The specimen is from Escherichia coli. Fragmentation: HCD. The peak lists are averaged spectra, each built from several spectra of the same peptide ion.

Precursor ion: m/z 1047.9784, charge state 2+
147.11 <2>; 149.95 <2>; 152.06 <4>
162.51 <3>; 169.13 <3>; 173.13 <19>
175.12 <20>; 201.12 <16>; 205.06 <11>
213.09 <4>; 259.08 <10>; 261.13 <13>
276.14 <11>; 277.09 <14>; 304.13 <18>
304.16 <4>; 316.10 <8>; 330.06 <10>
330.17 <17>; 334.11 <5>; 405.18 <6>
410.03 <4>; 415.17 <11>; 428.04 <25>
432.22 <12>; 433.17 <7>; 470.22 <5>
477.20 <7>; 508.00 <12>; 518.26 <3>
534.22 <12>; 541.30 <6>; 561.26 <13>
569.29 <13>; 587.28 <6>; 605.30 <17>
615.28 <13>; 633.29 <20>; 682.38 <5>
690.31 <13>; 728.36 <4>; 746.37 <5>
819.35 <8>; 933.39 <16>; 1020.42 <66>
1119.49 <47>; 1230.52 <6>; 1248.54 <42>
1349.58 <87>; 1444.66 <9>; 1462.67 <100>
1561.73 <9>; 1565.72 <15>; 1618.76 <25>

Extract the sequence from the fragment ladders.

The precursor m/z of 1047.9784 at charge 2+ translates to a neutral mass of 2093.942 Da.

y series, read from the C-terminus, starting from water plus a proton (19.018):
y1 175.12: +156.10 = R
y2 304.16: +129.04 = E
y3 432.22: +128.06 = Q
y4 561.26: +129.04 = E
y5 690.31: +129.05 = E
y6 819.35: +129.04 = E
y7 933.39: +114.04 = N
y8 1020.42: +87.03 = S
y9 1119.49: +99.07 = V
y10 1248.54: +129.05 = E
y11 1349.58: +101.04 = T
y12 1462.67: +113.09 = L/I
y13 1561.73: +99.06 = V
y14 1618.76: +57.03 = G
Taking the last y ion from MH+ leaves 476.19 = an unassigned stretch

b-ion ladder, read starting at the N-terminus, from a single proton (1.007):
b2 201.12: +200.11 = a gap (could be L/I + S, or T + V, in either order)
b3 330.17: +129.05 = E
b4 477.20: +147.03 = M(+15.99)
b5 534.22: +57.02 = G
b6 633.29: +99.07 = V
b7 746.37: +113.08 = L/I

That gives [200.11]EM(ox)GVLTEVSNEEEQER; these steps do not settle the rest. Leu and Ile weigh the same, so both are written L.

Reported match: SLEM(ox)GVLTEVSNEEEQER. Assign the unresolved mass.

200.11 Da is SL, whose residues add up to 200.116.
The peptide's calculated mass is 2093.942 Da.

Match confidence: high
Ions assigned: 173.13 (a(2)), 175.12 (y(1)), 201.12 (b(2)), 205.06 (int M(ox)G), 259.08 (int EM(ox)-H2O), 277.09 (int EM(ox)), 304.13 (int M(ox)GV), 304.16 (y(2)), 316.10 (int EM(ox)G-H2O), 330.17 (b(3)), 334.11 (int EM(ox)G), 432.22 (y(3)), 433.17 (int EM(ox)GV), 470.22 (b(5)-CH4SO), 477.20 (b(4)), 534.22 (b(5)), 561.26 (y(4)), 569.29 (b(6)-CH4SO), 605.30 (a(6)), 615.28 (b(6)-H2O), 633.29 (b(6)), 682.38 (b(7)-CH4SO), 690.31 (y(5)), 728.36 (b(7)-H2O), 746.37 (b(7)), 819.35 (y(6)), 933.39 (y(7)), 1020.42 (y(8)), 1119.49 (y(9)), 1230.52 (y(10)-H2O), 1248.54 (y(10)), 1349.58 (y(11)), 1444.66 (y(12)-H2O), 1462.67 (y(12)), 1561.73 (y(13)), 1618.76 (y(14))